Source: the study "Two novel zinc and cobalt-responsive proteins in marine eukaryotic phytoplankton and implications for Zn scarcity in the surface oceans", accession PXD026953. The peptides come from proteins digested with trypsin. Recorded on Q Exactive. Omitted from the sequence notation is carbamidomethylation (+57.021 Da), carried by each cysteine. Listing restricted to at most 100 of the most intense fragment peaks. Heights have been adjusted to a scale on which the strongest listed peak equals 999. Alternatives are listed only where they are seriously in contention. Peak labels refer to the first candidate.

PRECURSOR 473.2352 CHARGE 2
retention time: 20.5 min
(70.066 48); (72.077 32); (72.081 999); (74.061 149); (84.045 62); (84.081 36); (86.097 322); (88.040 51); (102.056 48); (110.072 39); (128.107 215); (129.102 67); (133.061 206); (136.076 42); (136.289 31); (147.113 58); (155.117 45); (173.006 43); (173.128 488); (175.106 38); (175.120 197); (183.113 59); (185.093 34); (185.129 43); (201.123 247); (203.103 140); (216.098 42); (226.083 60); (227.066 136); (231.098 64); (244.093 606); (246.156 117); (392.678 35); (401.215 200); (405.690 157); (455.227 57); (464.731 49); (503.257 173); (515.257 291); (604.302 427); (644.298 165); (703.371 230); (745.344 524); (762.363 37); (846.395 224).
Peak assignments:
- y1, 175.120
- y3, 401.215
- y4, 515.257
- y5, 644.298
- y6, 745.344
- y7, 846.395
- b2, 201.123
- b2-H2O, 183.113
- a2, 173.128
- parent-NH3^2, 464.731
- TT-CO internal, 175.106
- TT-H2O internal, 185.093
- TT internal, 203.103
- EN-CO internal, 216.098
- EN-H2O internal, 226.083
- TE internal, 231.098
- EN internal, 244.093
- immonium P, 70.066
- immonium V, 72.081
- immonium T, 74.061
- immonium E-H2O, 84.045
- immonium E, 102.056
Proposed peptide: VTTENPER
Probability correct: 99%
Modified residues: none | Calculated mass: 944.4563 Da | Mass error: -0.5 ppm | Explained intensity: 65% | Backbone bonds with an ion: 6 of 7 | Precursor neutral mass: 944.456 Da